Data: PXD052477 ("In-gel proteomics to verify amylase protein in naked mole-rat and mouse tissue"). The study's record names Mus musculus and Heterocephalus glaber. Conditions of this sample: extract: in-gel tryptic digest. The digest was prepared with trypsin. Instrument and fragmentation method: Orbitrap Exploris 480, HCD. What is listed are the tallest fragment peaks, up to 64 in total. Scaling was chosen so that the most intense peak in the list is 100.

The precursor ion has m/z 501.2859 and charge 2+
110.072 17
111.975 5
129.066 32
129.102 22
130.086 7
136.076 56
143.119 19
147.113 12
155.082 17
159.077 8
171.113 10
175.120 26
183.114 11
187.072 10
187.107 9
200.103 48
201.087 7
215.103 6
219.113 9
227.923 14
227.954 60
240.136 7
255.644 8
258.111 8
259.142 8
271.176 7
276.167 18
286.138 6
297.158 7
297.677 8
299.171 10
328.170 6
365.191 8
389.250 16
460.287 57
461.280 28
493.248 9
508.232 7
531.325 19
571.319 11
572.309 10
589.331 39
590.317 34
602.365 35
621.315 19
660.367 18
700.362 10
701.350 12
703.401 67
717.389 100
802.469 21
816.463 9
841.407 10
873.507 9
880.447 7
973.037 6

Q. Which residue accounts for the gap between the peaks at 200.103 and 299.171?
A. Measured gap 99.068 versus residue mass 99.068: a match to valine (V).

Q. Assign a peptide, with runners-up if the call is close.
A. GAAVLETNVK
Confidence in the match: 0.99

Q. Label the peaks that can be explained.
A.
m/z 147.113: y1
m/z 461.280: y4
m/z 590.317: y5
m/z 703.401: y6
m/z 802.469: y7
m/z 873.507: y8
m/z 129.066: b2
m/z 200.103: b3
m/z 299.171: b4
m/z 129.102: y1-18
m/z 130.086: y1-17
m/z 572.309: y5-18
m/z 271.176: a4
Apparently also in the isolation window: IGGHGAQYGAEALTR, 3+, precursor 500.92. Ions: b2 171.113, y1 175.120, y2 276.167, y3 389.250, y4 460.287, y5 589.331, b7 621.315, y6 660.367, y7 717.389